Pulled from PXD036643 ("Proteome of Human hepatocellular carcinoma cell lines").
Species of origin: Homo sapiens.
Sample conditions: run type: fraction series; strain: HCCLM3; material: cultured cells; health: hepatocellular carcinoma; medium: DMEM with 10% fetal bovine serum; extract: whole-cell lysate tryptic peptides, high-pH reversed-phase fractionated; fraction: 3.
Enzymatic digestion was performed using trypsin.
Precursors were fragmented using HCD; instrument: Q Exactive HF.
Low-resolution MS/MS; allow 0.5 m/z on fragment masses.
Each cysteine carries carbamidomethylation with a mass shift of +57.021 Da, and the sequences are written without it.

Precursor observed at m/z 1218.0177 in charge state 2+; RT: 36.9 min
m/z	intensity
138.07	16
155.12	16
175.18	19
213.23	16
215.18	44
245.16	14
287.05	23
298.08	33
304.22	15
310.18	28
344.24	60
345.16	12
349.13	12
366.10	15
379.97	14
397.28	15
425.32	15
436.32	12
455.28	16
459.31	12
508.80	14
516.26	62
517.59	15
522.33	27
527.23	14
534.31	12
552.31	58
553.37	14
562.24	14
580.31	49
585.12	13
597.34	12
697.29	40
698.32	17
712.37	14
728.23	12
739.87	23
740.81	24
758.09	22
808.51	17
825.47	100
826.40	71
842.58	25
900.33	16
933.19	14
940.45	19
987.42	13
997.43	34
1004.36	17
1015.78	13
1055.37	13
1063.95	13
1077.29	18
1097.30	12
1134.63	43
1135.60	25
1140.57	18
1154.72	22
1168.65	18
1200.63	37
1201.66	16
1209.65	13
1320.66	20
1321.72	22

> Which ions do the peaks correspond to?
310.18 y_2, 522.33 y_4, 825.47 y_6, 940.45 y_7, 1134.63 y_9, 1320.66 y_10, 1168.65 y_18++, 215.18 b_2, 344.24 b_3, 580.31 b_5, 900.33 b_7, 987.42 b_8, 562.24 b_5-H2O, 552.31 a_5, 712.37 a_6, 425.32 y_3 or b_4-H2O, 1135.60 y_9 isotope

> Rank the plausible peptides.
VDEVHCCSQWGHDFRPDYK
Probability: 99%

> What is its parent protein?
ATP-dependent DNA helicase Q1 (RECQL, P46063), residues 218 to 236.

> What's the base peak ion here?
That's y_6 at m/z 825.47, in other words the last 6 residues (FRPDYK), charge 1+.

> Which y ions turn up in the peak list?
y2, y4, y6, y7, y9, y10 and y18.

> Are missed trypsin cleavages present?
Zero missed sites.